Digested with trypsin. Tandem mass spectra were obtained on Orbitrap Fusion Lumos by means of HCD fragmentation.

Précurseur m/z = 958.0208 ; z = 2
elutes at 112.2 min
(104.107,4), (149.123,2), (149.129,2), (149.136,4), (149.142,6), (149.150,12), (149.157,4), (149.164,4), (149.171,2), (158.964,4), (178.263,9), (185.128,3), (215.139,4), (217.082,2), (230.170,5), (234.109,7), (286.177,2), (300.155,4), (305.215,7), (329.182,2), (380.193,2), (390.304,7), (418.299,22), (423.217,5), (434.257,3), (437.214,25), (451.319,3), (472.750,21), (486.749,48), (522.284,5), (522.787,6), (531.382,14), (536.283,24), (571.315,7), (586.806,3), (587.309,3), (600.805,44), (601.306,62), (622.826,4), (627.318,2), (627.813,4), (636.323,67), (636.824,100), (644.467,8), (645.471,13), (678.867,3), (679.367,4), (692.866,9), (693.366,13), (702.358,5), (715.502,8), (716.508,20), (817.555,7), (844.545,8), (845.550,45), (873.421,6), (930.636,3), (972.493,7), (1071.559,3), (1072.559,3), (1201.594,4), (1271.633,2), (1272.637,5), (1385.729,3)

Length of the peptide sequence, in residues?
15 residues long.

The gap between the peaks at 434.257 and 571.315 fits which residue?
Gap: 137.058 | Match: histidine (H) | Residue mass: 137.059

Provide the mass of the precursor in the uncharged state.
Computed: 1914.027 Da. Method: (m/z − 1.00728) × 2.

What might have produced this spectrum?
(tmtpro)-EHMGNVVEALIALTN
Confidence in the match: 0.99
Could also be: -

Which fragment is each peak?
217.082 (y2-NH3), 234.109 (y2), 286.177 (internal ALT), 300.155 (internal VEA), 305.215 (tag ion), 329.182 (y3-H2O), 434.257 (b1), 536.283 (b7++), 571.315 (b2), 600.805 (b8++), 601.306 (b8++ isotope), 627.318 (b9-H2O++), 627.813 (b9-NH3++), 636.323 (b9++), 636.824 (b9++ isotope), 692.866 (b10++), 693.366 (b10++ isotope), 702.358 (b3), 873.421 (b5), 972.493 (b6), 1071.559 (b7), 1072.559 (b7 isotope), 1271.633 (b9)

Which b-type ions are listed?
b1, b2, b3, b5, b6, b7, b8, b9 and b10.

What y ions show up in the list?
y2.

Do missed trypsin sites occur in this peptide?
Zero.